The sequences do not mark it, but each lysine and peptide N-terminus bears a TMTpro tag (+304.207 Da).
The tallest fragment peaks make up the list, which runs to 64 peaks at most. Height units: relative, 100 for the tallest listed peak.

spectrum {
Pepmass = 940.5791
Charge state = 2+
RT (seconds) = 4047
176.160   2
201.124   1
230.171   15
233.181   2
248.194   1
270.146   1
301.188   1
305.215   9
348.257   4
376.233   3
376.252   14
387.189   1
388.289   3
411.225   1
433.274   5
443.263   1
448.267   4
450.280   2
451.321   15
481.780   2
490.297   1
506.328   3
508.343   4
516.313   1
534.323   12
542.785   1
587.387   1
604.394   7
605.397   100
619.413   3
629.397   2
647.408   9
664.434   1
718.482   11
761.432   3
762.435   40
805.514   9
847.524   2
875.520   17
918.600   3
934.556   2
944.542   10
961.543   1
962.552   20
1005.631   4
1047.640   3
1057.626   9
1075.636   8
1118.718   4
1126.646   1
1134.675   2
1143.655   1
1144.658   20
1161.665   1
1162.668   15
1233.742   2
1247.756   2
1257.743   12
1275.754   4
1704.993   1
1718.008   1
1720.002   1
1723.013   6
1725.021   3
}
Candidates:
1. AGTLDLSLSLPGK: high
Calculated mass: 1879.1276 Da | Protein: Thrombospondin-1 (Thbs1, P35441) | Location: 125-137 | Taxon: Mus musculus
Fragment matches: 451.321 y1; 508.343 y2; 605.397 y3; 718.482 y4; 805.514 y5; 918.600 y6; 1005.631 y7; 1118.718 y8; 1233.742 y9; 376.252 b1; 433.274 b2; 534.323 b3; 647.408 b4; 762.435 b5; 875.520 b6; 962.552 b7; 1075.636 b8; 1162.668 b9; 1275.754 b10; 587.387 y3-18; 516.313 b3-18; 629.397 b4-18; 944.542 b7-18; 1057.626 b8-18; 1144.658 b9-18; 1257.743 b10-18; 348.257 a1; 506.328 a3; 619.413 a4; 847.524 a6; 934.556 a7; 1047.640 a8; 1134.675 a9; 1247.756 a10; 201.124 LS internal; 387.189 GTLD internal; 305.215 cleaved tag

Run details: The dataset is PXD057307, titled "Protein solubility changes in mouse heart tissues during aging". organism=Mus musculus. Recorded for this sample: material: heart tissue; fraction: 31. Enzymatic digestion was performed using trypsin. MS instrument: Q Exactive HF | fragmentation: HCD.